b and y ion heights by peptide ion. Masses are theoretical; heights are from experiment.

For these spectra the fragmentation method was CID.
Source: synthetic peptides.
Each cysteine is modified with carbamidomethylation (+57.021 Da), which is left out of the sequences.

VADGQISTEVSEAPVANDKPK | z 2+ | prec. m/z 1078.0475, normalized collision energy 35
343.161 / 1% = b4
372.261 / 11% = y3
471.220 / 5% = b5
487.287 / 3% = y4
584.304 / 11% = b6
601.330 / 8% = y5
671.336 / 3% = b7
672.367 / 20% = y6
692.359 / 1% = y13++
742.883 / 1% = y14++
771.436 / 3% = y7
772.384 / 3% = b8
786.399 / 5% = y15++
842.941 / 8% = y16++
868.489 / 100% = y8
901.426 / 11% = b9
939.526 / 68% = y9
956.468 / 1% = b19++
1000.495 / 17% = b10
1004.995 / 1% = b20++
1087.527 / 1% = b11
1155.600 / 86% = y11
1216.569 / 10% = b12
1254.669 / 46% = y12
1287.606 / 22% = b13
1383.711 / 21% = y13
1384.659 / 14% = b14
1483.728 / 6% = b15
1484.759 / 27% = y14
1554.765 / 9% = b16
1571.791 / 65% = y15
1668.807 / 2% = b17
1684.875 / 12% = y16
1783.834 / 7% = b18
1869.955 / 1% = y18
1911.929 / 4% = b19
1984.982 / 1% = y19

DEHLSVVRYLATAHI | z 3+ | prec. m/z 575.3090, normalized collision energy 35
221.126 / 2% = y4++
245.077 / 9% = b2
248.114 / 1% = b4++
269.161 / 15% = y2
291.630 / 1% = b5++
313.187 / 2% = y6++
340.198 / 4% = y3
341.164 / 2% = b6++
382.136 / 28% = b3
390.698 / 3% = b7++
441.246 / 11% = y4
468.749 / 20% = b8++
472.769 / 12% = y8++
495.220 / 46% = b4
512.283 / 17% = y5
522.303 / 50% = y9++
550.280 / 29% = b9++
582.252 / 5% = b5
606.822 / 32% = b10++
615.354 / 100% = y11++
625.367 / 8% = y6
642.341 / 32% = b11++
671.896 / 64% = y12++
681.320 / 8% = b6
692.865 / 42% = b12++
728.383 / 26% = b13++
740.425 / 57% = y13++
780.389 / 7% = b7
788.430 / 15% = y7
796.913 / 40% = b14++
936.490 / 2% = b8
944.531 / 2% = y8
1043.600 / 1% = y9
1099.553 / 1% = b9
1142.668 / 1% = y10
1212.637 / 2% = b10
1229.700 / 1% = y11
1283.674 / 1% = b11
1384.722 / 1% = b12
1455.759 / 2% = b13

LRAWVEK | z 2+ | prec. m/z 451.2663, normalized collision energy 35
147.113 / 15% = y1
264.158 / 1% = b4++
270.192 / 4% = b2
276.155 / 8% = y2
281.155 / 1% = y4++
313.692 / 1% = b5++
341.230 / 2% = b3
375.224 / 4% = y3
378.214 / 2% = b6++
394.724 / 1% = y6++
527.309 / 13% = b4
561.303 / 1% = y4
626.377 / 56% = b5
632.340 / 10% = y5
755.420 / 100% = b6
788.441 / 1% = y6

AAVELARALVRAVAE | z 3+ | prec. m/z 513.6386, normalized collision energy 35
148.060 / 2% = y1
219.098 / 17% = y2
242.150 / 3% = b3
318.166 / 1% = y3
322.690 / 1% = y6++
356.211 / 6% = b7++
371.193 / 2% = b4
379.232 / 1% = y7++
389.203 / 2% = y4
391.730 / 10% = b8++
414.751 / 1% = y8++
448.272 / 17% = b9++
484.277 / 3% = b5
492.801 / 2% = y9++
497.806 / 3% = b10++
528.320 / 14% = y10++
545.304 / 6% = y5
555.314 / 1% = b6
575.856 / 8% = b11++
584.862 / 10% = y11++
611.375 / 4% = b12++
644.373 / 26% = y6
649.383 / 32% = y12++
660.909 / 100% = b13++
696.428 / 52% = b14++
698.917 / 46% = y13++
711.415 / 1% = b7
734.436 / 5% = y14++
757.457 / 2% = y7
782.452 / 11% = b8
828.494 / 3% = y8
895.536 / 2% = b9
994.604 / 1% = b10

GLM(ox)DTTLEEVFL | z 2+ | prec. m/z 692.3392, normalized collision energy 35
279.170 / 59% = y2
318.148 / 2% = b3
378.239 / 16% = y3
433.175 / 3% = b4
507.281 / 27% = y4
534.223 / 51% = b5
635.271 / 23% = b6
636.324 / 48% = y5
748.355 / 31% = b7
749.408 / 27% = y6
850.456 / 49% = y7
877.397 / 48% = b8
951.503 / 5% = y8
1006.440 / 34% = b9
1066.530 / 4% = y9
1105.508 / 100% = b10
1252.577 / 10% = b11

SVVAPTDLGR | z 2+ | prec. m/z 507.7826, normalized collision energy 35
175.119 / 5% = y1
187.108 / 21% = b2
232.140 / 1% = y2
286.176 / 29% = b3
329.680 / 22% = y6++
345.224 / 2% = y3
357.213 / 46% = b4
365.198 / 8% = y7++
414.732 / 32% = y8++
454.266 / 19% = b5
460.251 / 1% = y4
464.267 / 9% = y9++
555.314 / 1% = b6
561.299 / 11% = y5
658.352 / 100% = y6
670.341 / 3% = b7
729.389 / 49% = y7
783.425 / 2% = b8
828.457 / 49% = y8
840.446 / 2% = b9
927.526 / 1% = y9

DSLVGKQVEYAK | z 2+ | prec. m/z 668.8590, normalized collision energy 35
203.066 / 1% = b2
218.150 / 5% = y2
316.150 / 11% = b3
369.195 / 5% = y6++
381.213 / 18% = y3
414.235 / 3% = b8++
415.219 / 9% = b4
433.243 / 2% = y7++
461.753 / 10% = y8++
472.240 / 5% = b5
510.256 / 14% = y4
511.287 / 43% = y9++
560.288 / 8% = b10++
567.830 / 28% = y10++
600.335 / 10% = b6
609.324 / 19% = y5
611.346 / 71% = y11++
728.394 / 9% = b7
737.383 / 24% = y6
827.462 / 11% = b8
865.478 / 16% = y7
922.499 / 100% = y8
956.505 / 19% = b9
1021.568 / 26% = y9
1119.568 / 7% = b10
1134.652 / 2% = y10
1190.605 / 15% = b11
1221.684 / 1% = y11

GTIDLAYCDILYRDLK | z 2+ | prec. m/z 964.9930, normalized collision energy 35
272.160 / 1% = b3
375.224 / 5% = y3
387.187 / 7% = b4
500.271 / 5% = b5
531.325 / 23% = y4
571.309 / 7% = b6
598.311 / 2% = y9++
679.842 / 12% = y10++
694.388 / 41% = y5
715.361 / 13% = y11++
734.372 / 9% = b7
771.903 / 100% = y12++
807.472 / 44% = y6
829.416 / 24% = y13++
835.398 / 7% = b14++
885.958 / 15% = y14++
891.940 / 3% = b15++
894.403 / 4% = b8
920.556 / 93% = y7
936.482 / 11% = y15++
1009.430 / 15% = b9
1035.583 / 28% = y8
1122.514 / 6% = b10
1195.614 / 61% = y9
1235.598 / 4% = b11
1358.677 / 73% = y10
1398.661 / 7% = b12
1429.714 / 47% = y11
1542.798 / 7% = y12
1554.762 / 8% = b13
1657.825 / 5% = y13
1669.789 / 65% = b14
1770.909 / 1% = y14
1782.873 / 14% = b15

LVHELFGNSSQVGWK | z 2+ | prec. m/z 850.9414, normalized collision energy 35
333.192 / 3% = y2
350.219 / 8% = b3
390.214 / 14% = y3
396.206 / 1% = y7++
453.227 / 1% = y8++
479.261 / 17% = b4
489.282 / 10% = y4
499.259 / 1% = b9++
555.272 / 1% = y10++
592.345 / 27% = b5
617.341 / 4% = y5
656.338 / 1% = b12++
676.336 / 1% = y12++
684.849 / 1% = b13++
704.373 / 10% = y6
739.414 / 37% = b6
744.865 / 100% = y13++
777.889 / 7% = b14++
791.405 / 13% = y7
794.399 / 4% = y14++
796.435 / 13% = b7
905.448 / 13% = y8
910.478 / 7% = b8
962.469 / 56% = y9
997.510 / 7% = b9
1084.542 / 2% = b10
1109.537 / 59% = y10
1212.601 / 8% = b11
1222.621 / 27% = y11
1311.669 / 21% = b12
1351.664 / 17% = y12
1368.691 / 4% = b13
1488.723 / 1% = y13
1554.770 / 6% = b14
1587.791 / 1% = y14